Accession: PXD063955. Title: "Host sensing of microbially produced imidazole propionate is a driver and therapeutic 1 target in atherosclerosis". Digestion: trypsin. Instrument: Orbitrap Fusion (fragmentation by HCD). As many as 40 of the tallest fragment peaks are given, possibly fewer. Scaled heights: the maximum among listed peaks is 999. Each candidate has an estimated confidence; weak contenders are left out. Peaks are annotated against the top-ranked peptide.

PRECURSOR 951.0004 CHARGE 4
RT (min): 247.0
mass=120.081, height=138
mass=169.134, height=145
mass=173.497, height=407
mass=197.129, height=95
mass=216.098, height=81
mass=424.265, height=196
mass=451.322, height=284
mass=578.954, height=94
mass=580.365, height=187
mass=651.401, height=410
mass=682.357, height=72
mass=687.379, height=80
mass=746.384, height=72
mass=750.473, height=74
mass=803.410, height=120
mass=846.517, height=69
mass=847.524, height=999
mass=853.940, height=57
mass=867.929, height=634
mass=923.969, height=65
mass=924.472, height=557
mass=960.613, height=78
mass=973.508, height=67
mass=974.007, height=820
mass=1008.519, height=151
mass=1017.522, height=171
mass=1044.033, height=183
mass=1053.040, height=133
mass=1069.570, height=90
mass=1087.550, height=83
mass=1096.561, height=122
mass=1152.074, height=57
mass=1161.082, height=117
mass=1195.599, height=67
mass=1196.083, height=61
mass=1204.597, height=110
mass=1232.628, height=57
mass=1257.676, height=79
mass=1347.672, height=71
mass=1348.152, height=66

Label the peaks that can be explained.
{"y1 +K[TMTpro]": 451.32, "y2 +E": 580.37, "y3 +A": 651.40, "y4 +V": 750.47, "y5 +P": 847.52, "y5^2": 424.27, "y6 +L": 960.61, "b9^2": 682.36, "b10^2 +Q": 746.38, "b11^2 +N": 803.41, "b12^2 +E": 867.93, "b13^2 +L": 924.47, "b14^2 +V": 974.01, "b15^2 +S": 1017.52, "b16^2 +A": 1053.04, "b17^2 +S": 1096.56, "b18^2 +E": 1161.08, "b19^2 +S": 1204.60, "b22^2 +QTG": 1347.67, "b15-H2O^2": 1008.52, "b16-H2O^2": 1044.03, "b17-H2O^2": 1087.55, "b18-H2O^2": 1152.07, "b19-H2O^2": 1195.60, "b19-NH3^2": 1196.08, "int. PV-CO": 169.13, "int. PV": 197.13, "int. SQ": 216.10, "F immonium": 120.08}

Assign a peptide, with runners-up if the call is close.
[TMTpro]-TTEELDRVDQNELVSASESQTGFLPVAEK[TMTpro], 0.99

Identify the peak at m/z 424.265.
The m/z 424.265 peak is y5^2, meaning the last 5 residues (PVAEK), charge 2+.

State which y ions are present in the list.
y1, y2, y3, y4, y5 and y6.